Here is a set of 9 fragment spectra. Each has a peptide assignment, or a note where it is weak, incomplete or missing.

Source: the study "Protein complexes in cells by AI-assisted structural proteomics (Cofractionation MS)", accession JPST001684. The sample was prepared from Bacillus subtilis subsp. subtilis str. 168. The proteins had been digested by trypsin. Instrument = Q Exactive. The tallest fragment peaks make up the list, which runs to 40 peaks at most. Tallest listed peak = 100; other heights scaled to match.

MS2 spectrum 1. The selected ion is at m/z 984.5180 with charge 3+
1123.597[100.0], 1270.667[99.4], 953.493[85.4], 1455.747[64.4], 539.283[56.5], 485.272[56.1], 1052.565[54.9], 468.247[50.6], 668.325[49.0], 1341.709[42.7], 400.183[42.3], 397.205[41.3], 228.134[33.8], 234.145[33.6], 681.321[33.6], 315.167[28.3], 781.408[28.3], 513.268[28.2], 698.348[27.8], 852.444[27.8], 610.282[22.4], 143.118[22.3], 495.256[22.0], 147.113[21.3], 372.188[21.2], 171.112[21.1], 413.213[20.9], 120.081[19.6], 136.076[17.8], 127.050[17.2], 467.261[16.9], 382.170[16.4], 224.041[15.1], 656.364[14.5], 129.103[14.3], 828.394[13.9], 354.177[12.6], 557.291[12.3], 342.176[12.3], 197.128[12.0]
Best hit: none found

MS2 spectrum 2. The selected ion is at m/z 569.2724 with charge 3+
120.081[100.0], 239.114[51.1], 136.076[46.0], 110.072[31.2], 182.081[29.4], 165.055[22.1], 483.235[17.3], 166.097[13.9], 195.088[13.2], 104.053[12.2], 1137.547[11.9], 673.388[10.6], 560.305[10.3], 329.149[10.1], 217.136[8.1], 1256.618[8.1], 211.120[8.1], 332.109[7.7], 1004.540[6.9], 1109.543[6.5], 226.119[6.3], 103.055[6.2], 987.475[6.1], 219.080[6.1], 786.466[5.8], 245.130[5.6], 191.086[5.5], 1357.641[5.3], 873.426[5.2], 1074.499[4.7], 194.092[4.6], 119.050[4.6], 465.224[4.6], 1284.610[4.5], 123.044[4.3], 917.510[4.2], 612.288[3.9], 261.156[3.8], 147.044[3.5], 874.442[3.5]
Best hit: not identified

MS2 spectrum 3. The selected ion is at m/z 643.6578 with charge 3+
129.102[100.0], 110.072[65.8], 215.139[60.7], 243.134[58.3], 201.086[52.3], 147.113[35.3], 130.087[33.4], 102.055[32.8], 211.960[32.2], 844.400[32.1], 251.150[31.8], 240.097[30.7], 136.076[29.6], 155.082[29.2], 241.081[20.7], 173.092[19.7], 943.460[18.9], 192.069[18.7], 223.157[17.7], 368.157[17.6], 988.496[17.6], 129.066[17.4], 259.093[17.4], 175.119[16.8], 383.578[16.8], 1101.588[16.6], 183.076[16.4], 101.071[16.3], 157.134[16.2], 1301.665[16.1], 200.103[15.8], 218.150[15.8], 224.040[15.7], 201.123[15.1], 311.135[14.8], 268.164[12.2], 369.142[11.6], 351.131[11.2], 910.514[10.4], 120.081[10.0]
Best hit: IEEQQAELDEIRGE[+14.0157]QK (less likely); IEEQQAELDE[+14.0157]IRGEQK (less likely); IEEQQAELDEIR[+14.0157]GEQK (less likely); IEEQQAELD[+14.0157]EIRGEQK (less likely)
Ions assigned under the best match: immonium Q (101.071) | immonium E (102.055) | y1-H2O (129.102) | y1-NH3 (130.087) | y1 (147.113) | a2 (215.139) | b2 (243.134) | y8 (988.496) | y9 (1101.588) | y11 (1301.665)

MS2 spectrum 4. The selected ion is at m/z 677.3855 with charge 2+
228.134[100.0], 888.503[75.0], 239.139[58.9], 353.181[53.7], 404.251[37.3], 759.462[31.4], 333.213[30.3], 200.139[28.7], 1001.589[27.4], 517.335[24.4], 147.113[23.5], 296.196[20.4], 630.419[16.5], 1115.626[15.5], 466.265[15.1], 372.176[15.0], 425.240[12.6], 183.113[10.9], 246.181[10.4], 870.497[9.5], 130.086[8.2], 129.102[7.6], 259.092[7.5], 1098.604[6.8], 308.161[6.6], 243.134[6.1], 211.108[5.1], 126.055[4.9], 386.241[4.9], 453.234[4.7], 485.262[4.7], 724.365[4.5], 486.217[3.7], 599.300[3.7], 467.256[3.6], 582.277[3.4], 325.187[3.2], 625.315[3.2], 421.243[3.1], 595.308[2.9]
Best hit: no peptide assigned

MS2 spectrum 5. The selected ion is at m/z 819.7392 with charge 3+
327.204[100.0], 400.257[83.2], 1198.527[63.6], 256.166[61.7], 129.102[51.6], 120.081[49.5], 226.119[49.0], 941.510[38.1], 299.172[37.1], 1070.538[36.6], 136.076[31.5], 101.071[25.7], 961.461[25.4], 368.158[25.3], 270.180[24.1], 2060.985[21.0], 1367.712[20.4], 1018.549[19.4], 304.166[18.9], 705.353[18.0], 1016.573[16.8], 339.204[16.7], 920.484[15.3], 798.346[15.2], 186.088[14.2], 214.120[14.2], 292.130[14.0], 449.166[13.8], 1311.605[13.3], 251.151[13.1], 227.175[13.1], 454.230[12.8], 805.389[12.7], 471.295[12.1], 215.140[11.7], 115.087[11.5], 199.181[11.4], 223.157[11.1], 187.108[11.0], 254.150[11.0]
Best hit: unidentified

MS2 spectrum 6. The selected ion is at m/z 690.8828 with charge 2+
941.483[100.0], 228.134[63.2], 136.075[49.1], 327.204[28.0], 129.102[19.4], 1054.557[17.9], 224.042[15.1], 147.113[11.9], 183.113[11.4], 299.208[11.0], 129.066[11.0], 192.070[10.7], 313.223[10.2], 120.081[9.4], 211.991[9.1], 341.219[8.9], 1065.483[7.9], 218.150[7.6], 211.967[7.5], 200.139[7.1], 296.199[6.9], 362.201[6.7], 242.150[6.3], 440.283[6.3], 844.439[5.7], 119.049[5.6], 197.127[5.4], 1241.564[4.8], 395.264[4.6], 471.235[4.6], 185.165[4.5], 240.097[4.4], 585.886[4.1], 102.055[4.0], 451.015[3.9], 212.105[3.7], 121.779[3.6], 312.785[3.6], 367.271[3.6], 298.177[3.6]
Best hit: GAVVLPN[-17.0265]GTGKTQR (less likely); GAVVLPNGTGKTQ[-17.0265]R (less likely)
Ions assigned under the best match: b2 (129.066) | a3 (200.139) | b3 (228.134) | a4 (299.208) | b4 (327.204) | b5 (440.283) | y9²⁺ (471.235) | y8 (844.439) | y9 (941.483) | y10 (1054.557)

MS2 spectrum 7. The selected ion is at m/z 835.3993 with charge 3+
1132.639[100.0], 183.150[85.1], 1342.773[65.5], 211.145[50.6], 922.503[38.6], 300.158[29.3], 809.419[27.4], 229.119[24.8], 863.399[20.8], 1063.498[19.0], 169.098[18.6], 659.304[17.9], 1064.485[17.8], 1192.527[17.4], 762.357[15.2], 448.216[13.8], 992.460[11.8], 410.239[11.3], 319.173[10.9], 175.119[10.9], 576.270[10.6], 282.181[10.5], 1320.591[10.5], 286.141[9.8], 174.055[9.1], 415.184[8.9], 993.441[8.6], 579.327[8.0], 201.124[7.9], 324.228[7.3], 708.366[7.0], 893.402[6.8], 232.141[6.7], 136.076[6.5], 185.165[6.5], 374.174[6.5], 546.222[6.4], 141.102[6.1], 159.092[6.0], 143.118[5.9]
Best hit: IDAVEMLMPALQQ[+0.9840]AETWQESGR (highly likely)
Ions assigned: immonium W (159.092) | y1 (175.119) | a2 (201.124) | b2 (229.119) | y2 (232.141) | int. PAL (282.181) | int. DAV (286.141) | b3 (300.158) | y3 (319.173) | int. EML (374.174) | int. PALQ (410.239) | int. DAVE (415.184) | y4 (448.216) | y5 (576.270) | b6 (659.304) | y6 (762.357) | y7 (863.399) | y8 (992.460) | y9 (1063.498) | y10 (1192.527) | y11 (1320.591)

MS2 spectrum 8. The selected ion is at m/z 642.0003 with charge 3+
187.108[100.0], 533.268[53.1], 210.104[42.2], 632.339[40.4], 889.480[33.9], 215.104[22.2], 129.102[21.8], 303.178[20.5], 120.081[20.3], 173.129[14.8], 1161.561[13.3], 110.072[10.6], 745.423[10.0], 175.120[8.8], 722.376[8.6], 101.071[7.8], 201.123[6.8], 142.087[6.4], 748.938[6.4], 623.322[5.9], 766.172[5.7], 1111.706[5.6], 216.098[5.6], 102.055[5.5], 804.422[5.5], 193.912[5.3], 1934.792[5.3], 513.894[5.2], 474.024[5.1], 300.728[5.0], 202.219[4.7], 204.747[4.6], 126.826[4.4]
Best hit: DVLGTHVNQAGSLVTE[+14.0157]NR (less likely); DVLGTHVNQAGSLVTENR[+14.0157] (less likely)
Ions assigned under the best match: immonium Q (101.071) | immonium H (110.072) | int. SL-CO (173.129) | y1 (175.120) | a2 (187.108) | int. SL (201.123) | b2 (215.104) | int. AGS (216.098) | y4 (533.268) | b6 (623.322) | y5 (632.339) | b7 (722.376) | y6 (745.423) | y8 (889.480) | b12-H2O (1161.561)

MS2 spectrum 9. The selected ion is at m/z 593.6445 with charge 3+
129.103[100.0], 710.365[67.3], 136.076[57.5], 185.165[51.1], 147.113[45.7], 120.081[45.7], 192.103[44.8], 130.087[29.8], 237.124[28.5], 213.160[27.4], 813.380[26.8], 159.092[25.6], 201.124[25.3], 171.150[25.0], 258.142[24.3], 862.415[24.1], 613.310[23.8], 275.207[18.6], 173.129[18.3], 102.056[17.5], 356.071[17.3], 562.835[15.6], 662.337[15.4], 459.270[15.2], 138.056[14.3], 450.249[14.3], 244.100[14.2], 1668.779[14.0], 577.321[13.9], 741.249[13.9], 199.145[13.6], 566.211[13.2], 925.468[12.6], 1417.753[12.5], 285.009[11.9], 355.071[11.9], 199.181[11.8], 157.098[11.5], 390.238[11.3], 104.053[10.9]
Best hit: YTPSGGLAELKN[+0.9840]SIAEK (about even)
Ions assigned: immonium E (102.056) | y1-H2O (129.103) | y1-NH3 (130.087) | immonium Y (136.076) | y1 (147.113) | a2 (237.124) | y2-H2O (258.142) | y6 (662.337) | y14 (1417.753)